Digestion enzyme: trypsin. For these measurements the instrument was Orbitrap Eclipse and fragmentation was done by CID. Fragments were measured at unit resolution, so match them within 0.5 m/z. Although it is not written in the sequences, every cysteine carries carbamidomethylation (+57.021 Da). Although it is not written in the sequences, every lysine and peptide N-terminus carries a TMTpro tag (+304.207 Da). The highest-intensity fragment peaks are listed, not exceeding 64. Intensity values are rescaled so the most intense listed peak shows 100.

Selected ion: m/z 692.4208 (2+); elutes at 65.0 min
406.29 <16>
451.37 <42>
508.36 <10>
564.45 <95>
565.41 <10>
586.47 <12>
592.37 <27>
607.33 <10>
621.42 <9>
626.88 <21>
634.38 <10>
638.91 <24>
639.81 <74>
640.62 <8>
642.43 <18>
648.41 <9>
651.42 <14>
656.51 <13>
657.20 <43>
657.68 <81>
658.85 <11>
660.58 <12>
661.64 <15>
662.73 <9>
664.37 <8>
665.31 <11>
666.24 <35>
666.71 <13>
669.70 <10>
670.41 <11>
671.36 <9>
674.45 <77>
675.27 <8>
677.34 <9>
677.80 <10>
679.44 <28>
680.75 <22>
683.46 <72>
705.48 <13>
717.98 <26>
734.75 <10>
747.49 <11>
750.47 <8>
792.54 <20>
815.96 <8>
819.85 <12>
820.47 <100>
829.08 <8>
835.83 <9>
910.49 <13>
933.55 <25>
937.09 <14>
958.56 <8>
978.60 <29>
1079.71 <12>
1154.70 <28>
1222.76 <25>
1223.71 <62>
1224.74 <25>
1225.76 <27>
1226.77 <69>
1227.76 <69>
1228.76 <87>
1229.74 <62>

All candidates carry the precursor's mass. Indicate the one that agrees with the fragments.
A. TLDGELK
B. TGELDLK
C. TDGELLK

Select B (TGELDLK).

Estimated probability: 90%
Ions assigned: 820.47 b5, 564.45 y2, 683.46 precursor-H2O++, 451.37 y1, 978.60 y6, 679.44 y3, 592.37 b3, 933.55 b6, 792.54 y4, 406.29 b1, 705.48 b4, 565.41 y2 iso1